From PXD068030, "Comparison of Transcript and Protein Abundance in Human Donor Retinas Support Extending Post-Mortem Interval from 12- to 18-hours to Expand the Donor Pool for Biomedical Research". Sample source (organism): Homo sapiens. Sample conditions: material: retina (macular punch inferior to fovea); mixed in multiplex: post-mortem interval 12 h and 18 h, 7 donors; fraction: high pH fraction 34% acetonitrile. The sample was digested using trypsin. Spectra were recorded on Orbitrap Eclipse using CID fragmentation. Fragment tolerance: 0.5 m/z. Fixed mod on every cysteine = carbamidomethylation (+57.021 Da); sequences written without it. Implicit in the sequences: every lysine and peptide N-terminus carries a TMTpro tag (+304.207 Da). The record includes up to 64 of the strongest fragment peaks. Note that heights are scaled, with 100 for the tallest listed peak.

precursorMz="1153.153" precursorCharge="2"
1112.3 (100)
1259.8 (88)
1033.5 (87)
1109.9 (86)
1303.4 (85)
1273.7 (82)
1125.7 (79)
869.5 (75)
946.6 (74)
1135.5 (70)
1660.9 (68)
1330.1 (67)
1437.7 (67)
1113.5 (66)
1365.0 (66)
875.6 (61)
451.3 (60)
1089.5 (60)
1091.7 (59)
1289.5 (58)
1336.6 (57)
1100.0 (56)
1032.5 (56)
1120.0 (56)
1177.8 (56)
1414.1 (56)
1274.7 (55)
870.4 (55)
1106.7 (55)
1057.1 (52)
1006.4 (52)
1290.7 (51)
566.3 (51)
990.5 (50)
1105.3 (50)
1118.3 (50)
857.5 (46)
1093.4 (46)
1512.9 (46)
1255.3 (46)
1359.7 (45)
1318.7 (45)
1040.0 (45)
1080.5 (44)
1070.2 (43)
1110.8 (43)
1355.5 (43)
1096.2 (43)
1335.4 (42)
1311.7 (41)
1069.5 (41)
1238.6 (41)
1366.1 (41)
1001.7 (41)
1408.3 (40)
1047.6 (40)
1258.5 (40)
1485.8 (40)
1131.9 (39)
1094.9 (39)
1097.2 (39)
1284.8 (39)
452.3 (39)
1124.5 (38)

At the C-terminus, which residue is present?
Lysine, written K.

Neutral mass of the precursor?
First m/z − 1.00728, then × 2: 2304.291 Da.

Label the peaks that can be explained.
451.3,y1
566.3,y2
869.5,y5
1032.5,y6
1359.7,y9
875.6,b5
946.6,b6
1047.6,b7

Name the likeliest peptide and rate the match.
1. DLITQATLLYTMADK: 0.99

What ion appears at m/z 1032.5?
m/z 1032.5 is due to y6, that is, the last 6 residues (YTMADK), charge 1+.

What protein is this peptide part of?
RNA polymerase-associated protein CTR9 homolog (CTR9, Q6PD62), residues 108 to 122.